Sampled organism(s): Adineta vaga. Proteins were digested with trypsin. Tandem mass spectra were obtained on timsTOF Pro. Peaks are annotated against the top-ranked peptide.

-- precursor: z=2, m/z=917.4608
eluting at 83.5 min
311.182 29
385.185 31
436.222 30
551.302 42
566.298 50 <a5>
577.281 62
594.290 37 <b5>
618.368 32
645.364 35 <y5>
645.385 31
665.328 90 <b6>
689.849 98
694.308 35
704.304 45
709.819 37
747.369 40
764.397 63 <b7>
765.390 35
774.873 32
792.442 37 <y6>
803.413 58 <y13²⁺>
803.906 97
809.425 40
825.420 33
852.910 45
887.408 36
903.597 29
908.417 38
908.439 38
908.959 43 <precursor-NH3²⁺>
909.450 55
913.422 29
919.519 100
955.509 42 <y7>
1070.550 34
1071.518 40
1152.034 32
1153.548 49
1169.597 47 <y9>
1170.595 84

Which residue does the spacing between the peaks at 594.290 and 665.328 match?
The match is alanine (A): gap 71.038, residue mass 71.037.

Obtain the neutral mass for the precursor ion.
Using (m/z − 1.00728) × 2, the mass is 1832.907 Da.

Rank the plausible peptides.
DIIDHAVDYFTQLQR
How sure: secure

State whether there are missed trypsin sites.
Count: 0.